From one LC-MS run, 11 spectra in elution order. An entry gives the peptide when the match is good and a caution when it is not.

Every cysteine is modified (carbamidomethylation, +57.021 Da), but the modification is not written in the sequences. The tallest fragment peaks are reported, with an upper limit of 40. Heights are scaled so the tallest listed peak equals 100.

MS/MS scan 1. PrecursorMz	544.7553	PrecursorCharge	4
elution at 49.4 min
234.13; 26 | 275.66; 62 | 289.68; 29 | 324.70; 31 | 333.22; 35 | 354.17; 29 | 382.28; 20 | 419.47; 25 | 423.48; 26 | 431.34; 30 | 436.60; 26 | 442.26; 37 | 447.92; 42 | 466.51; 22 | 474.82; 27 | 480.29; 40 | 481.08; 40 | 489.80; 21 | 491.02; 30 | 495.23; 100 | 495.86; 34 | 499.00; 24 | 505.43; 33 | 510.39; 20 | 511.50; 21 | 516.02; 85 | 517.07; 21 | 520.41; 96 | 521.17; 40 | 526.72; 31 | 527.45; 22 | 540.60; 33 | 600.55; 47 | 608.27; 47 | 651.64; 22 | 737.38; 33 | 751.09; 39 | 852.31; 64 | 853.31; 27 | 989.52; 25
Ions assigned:
b5-H3PO4++ 289.68
y3 333.22
b3-H3PO4 354.17
b6++ 382.28
b11+++ 442.26
b13-H3PO4+++ 491.02
y9++ 495.23
parent-H3PO4++++ 520.41
parent-H2O++++ 540.60
y11++ 600.55
y6 608.27
y7 737.38
y14++ 751.09
y8 852.31
y8 iso1 853.31
y9 989.52
Proposed sequence: RNT[Phospho]SHSITPIHDESTSASR
Match confidence: 0.40
Runners-up: RNTS[Phospho]HSITPIHDESTSASR (0.35); RNTSHS[Phospho]ITPIHDESTSASR (0.10); RNTSHSIT[Phospho]PIHDESTSASR (0.10)
Observed mass: 2174.992 Da

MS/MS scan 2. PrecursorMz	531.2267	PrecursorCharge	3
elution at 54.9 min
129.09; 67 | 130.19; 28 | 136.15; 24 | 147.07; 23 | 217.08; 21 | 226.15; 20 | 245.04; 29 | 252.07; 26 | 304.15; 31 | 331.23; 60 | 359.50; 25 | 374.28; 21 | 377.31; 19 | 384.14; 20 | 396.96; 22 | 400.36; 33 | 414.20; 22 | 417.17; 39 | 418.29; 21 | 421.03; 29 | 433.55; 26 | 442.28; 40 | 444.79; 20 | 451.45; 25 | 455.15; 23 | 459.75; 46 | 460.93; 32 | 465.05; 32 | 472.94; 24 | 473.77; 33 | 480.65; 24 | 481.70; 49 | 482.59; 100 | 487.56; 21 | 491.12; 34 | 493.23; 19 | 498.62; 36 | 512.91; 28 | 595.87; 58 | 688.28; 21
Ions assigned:
y1-H2O 129.09
y1 147.07
y2-NH3 217.08
b3-H3PO4 304.15
y3 331.23
y9+++ 359.50
b3-H2O 384.14
y8++ 473.77
parent-H3PO4+++ 498.62
y10++ 595.87
y6 688.28
Proposed sequence: S[Phospho]SFDEEETKQPSK
Match confidence: 0.55
Runners-up: SS[Phospho]FDEEETKQPSK (0.40)
Observed mass: 1590.658 Da

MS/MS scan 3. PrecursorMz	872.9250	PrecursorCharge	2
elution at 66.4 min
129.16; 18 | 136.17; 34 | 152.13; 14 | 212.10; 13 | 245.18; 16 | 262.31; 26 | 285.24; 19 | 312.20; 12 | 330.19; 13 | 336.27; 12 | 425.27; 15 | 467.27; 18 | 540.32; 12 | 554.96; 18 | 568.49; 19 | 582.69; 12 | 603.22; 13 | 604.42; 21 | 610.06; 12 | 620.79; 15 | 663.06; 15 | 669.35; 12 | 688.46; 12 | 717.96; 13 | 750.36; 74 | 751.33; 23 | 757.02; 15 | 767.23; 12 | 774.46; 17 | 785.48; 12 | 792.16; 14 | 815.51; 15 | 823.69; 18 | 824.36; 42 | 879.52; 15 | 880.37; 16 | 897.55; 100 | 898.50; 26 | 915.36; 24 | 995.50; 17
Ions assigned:
a1 or y1-H2O 129.16
Imm-Y 136.17
y2-NH3 245.18
y2 262.31
b2 285.24
y3 425.27
b4-H3PO4 467.27
y9++ 540.32
b10-H3PO4++ 554.96
b5-H3PO4 568.49
b6-H3PO4 669.35
y6 750.36
y6 iso1 751.33
parent-H3PO4++ 824.36
b7 880.37
b8-H3PO4 897.55
b8-H3PO4 iso1 898.50
b8 995.50
Proposed sequence: RKS[Phospho]ITTIDPNNYDK
Match confidence: 0.50
Runners-up: RKSIT[Phospho]TIDPNNYDK (0.30); RKSITT[Phospho]IDPNNYDK (0.15)
Observed mass: 1743.835 Da

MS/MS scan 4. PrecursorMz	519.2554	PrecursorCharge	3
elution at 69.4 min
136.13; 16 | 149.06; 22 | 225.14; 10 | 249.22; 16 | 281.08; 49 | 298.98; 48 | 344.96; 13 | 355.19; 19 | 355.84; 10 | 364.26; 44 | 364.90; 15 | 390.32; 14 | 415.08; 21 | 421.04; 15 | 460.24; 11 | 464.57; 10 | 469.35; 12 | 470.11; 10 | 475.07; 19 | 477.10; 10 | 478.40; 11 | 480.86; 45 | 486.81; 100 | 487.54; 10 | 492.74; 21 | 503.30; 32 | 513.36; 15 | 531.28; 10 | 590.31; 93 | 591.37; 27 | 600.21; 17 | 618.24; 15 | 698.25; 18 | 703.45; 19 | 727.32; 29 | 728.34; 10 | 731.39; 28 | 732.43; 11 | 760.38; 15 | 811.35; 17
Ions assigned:
y7+++ 281.08
y6++ 364.26
y3 390.32
b7++ 415.08
y7++ 421.04
b4-H3PO4 460.24
y8++ 464.57
b9-H3PO4++ 478.40
parent-H3PO4+++ 486.81
y4 503.30
parent-H2O+++ 513.36
b5-H3PO4 531.28
y5 590.31
y5 iso1 591.37
b6-H3PO4 618.24
b6-H2O 698.25
y6 727.32
y6 iso1 728.34
b7-H3PO4 731.39
b7-H3PO4 iso1 732.43
b7-H2O 811.35
Proposed sequence: RS[Phospho]SFASLHSLQSR
Match confidence: 0.50
Runners-up: RSS[Phospho]FASLHSLQSR (0.45)
Observed mass: 1554.744 Da

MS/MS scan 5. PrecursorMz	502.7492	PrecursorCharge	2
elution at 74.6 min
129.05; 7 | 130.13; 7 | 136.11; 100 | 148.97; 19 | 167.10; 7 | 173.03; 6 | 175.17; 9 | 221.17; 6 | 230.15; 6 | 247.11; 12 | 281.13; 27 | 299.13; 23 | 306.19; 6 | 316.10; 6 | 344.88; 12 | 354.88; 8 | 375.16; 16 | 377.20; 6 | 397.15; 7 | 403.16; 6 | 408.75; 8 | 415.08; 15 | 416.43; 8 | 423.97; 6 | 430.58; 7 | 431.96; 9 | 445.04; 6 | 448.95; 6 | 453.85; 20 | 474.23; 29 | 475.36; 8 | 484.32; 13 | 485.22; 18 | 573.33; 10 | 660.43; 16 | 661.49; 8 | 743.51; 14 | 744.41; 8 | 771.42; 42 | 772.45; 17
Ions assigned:
y1 175.17
b2-H3PO4 247.11
b2 344.88
y3 375.16
b3 431.96
parent-H3PO4++ 453.85
y4 474.23
y4 iso1 475.36
y5 573.33
y6 660.43
y6 iso1 661.49
y7-H3PO4 743.51
y7-H3PO4 iso1 744.41
Proposed sequence: YT[Phospho]SVVVTR
Match confidence: 0.90
Runners-up: Y[Phospho]TSVVVTR (0.10)
Theoretical neutral mass: 1003.4740 Da
Bonds covered: 5 of 7
Observed mass: 1003.484 Da

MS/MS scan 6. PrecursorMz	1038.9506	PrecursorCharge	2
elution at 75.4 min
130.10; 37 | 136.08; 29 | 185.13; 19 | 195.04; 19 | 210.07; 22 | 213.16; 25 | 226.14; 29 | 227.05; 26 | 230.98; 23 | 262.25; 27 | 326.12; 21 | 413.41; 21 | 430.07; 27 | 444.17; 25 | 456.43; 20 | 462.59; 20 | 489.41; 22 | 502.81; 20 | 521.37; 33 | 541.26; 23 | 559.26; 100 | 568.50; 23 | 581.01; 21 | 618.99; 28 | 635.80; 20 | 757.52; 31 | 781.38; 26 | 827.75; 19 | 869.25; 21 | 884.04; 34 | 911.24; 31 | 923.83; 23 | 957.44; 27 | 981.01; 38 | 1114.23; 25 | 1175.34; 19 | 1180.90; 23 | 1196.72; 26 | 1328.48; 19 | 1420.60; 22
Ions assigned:
y1-NH3 130.10
Imm-Y 136.08
b2-H2O 213.16
b2 230.98
y2 262.25
b3-H2O 326.12
y4-H2O 444.17
y5-H2O 541.26
y5 559.26
y15++ 923.83
b12-H3PO4 1420.60
Proposed sequence: ETLYENSES[Phospho]RNDPSLDK
Match confidence: 0.50
Runners-up: ETLYENS[Phospho]ESRNDPSLDK (0.35)
Observed mass: 2075.887 Da

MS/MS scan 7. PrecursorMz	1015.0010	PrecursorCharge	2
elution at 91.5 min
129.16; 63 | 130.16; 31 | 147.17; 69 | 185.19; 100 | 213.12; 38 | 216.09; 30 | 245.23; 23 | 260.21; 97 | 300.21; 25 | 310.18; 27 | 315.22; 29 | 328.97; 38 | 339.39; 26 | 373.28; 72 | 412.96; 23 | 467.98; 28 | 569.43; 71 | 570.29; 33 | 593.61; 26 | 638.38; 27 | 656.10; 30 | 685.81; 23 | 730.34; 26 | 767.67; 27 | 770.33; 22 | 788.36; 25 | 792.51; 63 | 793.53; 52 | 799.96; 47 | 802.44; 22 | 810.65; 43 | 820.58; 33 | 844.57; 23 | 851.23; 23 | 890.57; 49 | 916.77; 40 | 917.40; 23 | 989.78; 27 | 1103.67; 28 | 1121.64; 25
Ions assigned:
y1-H2O 129.16
y1 147.17
a2 185.19
b2 213.12
y2 260.21
b3 300.21
y3 373.28
y5 569.43
y5 iso1 570.29
y10++ 593.61
y6-H3PO4 638.38
b8 730.34
y8-H3PO4 792.51
b9 844.57
y8 890.57
b11-H2O 1121.64
Proposed sequence: LVSGATNSNS[Phospho]KPGS[Phospho]PVILK
Match confidence: 0.30
Runners-up: LVSGATNS[Phospho]NSKPGS[Phospho]PVILK (0.30); LVSGAT[Phospho]NSNSKPGS[Phospho]PVILK (0.20); LVS[Phospho]GATNSNSKPGS[Phospho]PVILK (0.10)
Observed mass: 2027.987 Da

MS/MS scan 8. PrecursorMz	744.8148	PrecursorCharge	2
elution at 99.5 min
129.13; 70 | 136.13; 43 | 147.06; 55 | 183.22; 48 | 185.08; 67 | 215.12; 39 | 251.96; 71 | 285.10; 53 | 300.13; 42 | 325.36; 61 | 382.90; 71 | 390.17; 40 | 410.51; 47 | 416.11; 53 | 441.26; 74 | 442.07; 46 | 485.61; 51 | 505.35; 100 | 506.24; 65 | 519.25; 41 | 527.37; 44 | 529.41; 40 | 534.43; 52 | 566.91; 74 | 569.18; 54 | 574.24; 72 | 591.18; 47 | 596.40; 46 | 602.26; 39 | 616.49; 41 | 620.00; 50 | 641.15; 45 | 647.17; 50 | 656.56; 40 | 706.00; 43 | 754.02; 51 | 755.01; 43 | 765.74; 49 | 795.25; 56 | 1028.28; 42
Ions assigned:
y1-H2O 129.13
y1 147.06
b2-NH3 185.08
b3-H3PO4 285.10
y3-H2O 390.17
y4 505.35
Proposed sequence: NST[Phospho]PDEFLPNM[Oxidation]K
Match confidence: 0.55
Runners-up: NS[Phospho]TPDEFLPNM[Oxidation]K (0.35)
Observed mass: 1487.615 Da

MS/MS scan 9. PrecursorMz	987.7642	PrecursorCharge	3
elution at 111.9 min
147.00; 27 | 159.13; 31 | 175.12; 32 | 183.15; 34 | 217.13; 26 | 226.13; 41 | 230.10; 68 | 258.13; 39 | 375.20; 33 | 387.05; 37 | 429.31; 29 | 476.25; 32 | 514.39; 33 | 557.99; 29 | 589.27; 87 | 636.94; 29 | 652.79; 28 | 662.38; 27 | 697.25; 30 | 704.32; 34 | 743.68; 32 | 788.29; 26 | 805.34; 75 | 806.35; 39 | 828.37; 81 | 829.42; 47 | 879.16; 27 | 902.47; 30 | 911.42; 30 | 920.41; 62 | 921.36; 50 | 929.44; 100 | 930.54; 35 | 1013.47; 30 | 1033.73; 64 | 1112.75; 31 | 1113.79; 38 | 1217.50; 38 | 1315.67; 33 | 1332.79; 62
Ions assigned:
y1 175.12
y3 375.20
y4 476.25
y5 589.27
y6 704.32
y7-NH3 788.29
y7 805.34
y7 iso1 806.35
b7 828.37
b7 iso1 829.42
y23-H3PO4+++ or y15-H2O++ 879.16
y8-H2O 902.47
y8 920.41
b8 929.44
b8 iso1 930.54
y11-H3PO4 1217.50
y11 or b11 1315.67
Proposed sequence: MPTNRIDTPCESEDS[Phospho]DLDTDLTSIR
Match confidence: 0.50
Runners-up: MPTNRIDTPCES[Phospho]EDSDLDTDLTSIR (0.45)
Observed mass: 2960.271 Da

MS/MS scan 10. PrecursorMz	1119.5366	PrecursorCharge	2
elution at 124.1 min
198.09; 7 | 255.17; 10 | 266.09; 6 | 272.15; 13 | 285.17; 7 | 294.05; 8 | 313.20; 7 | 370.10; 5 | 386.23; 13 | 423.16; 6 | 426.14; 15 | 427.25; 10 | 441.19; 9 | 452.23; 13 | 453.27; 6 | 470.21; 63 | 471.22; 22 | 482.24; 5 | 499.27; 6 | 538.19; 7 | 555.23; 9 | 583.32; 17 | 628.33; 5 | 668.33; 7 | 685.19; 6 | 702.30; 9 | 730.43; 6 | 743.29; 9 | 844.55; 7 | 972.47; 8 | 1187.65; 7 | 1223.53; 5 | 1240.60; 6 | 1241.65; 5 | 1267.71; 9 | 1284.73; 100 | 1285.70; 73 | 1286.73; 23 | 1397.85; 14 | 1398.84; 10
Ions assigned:
y2-NH3 255.17
y2 272.15
b4-H3PO4 386.23
y4-H2O 452.23
y4 470.21
y4 iso1 471.22
b5-H3PO4 499.27
y5 583.32
b6-H3PO4 628.33
y6 730.43
b7-H3PO4 743.29
y7 844.55
y8 972.47
y10 1187.65
y11-NH3 1267.71
y11 1284.73
y11 iso1 1285.70
y12 1397.85
y12 iso1 1398.84
Proposed sequence: TSQS[Phospho]LEDLPSQQNFIPTPR
Match confidence: 0.50
Runners-up: TS[Phospho]QSLEDLPSQQNFIPTPR (0.30); T[Phospho]SQSLEDLPSQQNFIPTPR (0.15)
Observed mass: 2237.059 Da

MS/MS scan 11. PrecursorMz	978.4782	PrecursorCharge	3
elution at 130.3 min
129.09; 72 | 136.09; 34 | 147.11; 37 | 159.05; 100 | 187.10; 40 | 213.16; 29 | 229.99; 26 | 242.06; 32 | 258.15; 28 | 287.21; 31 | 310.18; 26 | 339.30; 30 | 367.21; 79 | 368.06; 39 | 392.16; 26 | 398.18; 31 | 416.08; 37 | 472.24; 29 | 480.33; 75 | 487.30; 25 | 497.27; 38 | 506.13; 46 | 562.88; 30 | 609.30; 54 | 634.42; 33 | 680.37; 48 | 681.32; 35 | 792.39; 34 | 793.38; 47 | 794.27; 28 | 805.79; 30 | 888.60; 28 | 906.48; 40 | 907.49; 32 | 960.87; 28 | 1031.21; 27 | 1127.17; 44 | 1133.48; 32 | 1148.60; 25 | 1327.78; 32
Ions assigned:
y1-H2O 129.09
Imm-Y 136.09
y1 147.11
b2 159.05
b3 229.99
b6++ 258.15
b4 287.21
y2 310.18
y3 367.21
b5-H2O 398.18
b5 416.08
y4 480.33
a6 487.30
b6-H2O 497.27
y5 609.30
y6 680.37
b8 792.39
y7 793.38
y7 iso1 794.27
y8-H2O 888.60
y8 906.48
y10 1148.60
Proposed sequence: TGAGEVNYIDAAKS[Phospho]VNDNQLLAEIGYK
Match confidence: 0.90
Runners-up: TGAGEVNY[Phospho]IDAAKSVNDNQLLAEIGYK (0.05)
Theoretical neutral mass: 2932.3855 Da
Bonds covered: 15 of 26
Observed mass: 2932.413 Da

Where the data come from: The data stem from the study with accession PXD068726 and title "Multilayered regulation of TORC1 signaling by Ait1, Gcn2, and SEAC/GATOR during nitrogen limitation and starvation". The analysed material came from Saccharomyces cerevisiae. The protein sample was treated with trypsin for digestion. MS used: Orbitrap Fusion Lumos. MS2 resolution: low (0.5 m/z tolerance).